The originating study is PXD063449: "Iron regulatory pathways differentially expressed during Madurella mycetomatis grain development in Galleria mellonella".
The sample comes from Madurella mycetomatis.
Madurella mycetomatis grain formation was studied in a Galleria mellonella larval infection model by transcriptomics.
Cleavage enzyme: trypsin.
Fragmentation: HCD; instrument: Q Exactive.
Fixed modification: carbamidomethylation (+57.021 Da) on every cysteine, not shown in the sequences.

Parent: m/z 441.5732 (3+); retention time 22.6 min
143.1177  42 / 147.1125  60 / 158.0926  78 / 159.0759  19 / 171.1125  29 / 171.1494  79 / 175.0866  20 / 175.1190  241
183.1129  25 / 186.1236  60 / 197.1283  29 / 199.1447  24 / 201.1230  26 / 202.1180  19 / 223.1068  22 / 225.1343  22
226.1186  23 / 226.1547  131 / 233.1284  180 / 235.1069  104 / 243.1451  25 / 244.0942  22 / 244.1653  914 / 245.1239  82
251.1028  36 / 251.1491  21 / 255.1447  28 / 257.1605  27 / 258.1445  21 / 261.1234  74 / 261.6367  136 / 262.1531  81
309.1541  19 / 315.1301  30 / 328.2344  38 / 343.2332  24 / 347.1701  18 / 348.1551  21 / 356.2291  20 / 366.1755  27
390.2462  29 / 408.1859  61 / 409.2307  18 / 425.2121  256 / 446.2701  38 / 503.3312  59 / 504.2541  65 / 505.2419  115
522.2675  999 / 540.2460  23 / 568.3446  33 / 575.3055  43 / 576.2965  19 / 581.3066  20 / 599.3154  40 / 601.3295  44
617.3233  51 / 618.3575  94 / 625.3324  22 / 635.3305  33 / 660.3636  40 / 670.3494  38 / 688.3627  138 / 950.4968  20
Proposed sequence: GKGISSSAIPYSR
Reliability: 99%
Mods: none; Calculated monoisotopic mass: 1321.6990 Da; Mass error: -0.9 ppm; Protein match: Small ribosomal subunit protein uS15 N-terminal domain-containing protein (MMYC01_206488, A0A175W3M8); Position in protein: 8-20; Species: Madurella mycetomatis; Neutral mass: 1321.698 Da
What each peak is: internal GI-CO 143.12, y1-NH3 158.09, internal SA 159.08, internal GI 171.11, y1 175.12, internal IS-H2O 183.11, b2 186.12, internal IS 201.12, internal YS-CO 223.11, b3-H2O 225.13, b3-NH3 226.12, internal PY-CO 233.13, b3 243.15, y2-NH3 245.12, internal YS 251.10, internal GIS 258.14, internal PY 261.12, y4^2+ 261.64, y2 262.15, a4 328.23, internal PYS 348.16, b4 356.23, y3-NH3 408.19, y3 425.21, y4-H2O 504.25, y4-NH3 505.24, y4 522.27, b7-H2O 599.32, b7 617.32, a8 660.36, b8-H2O 670.35, b8 688.36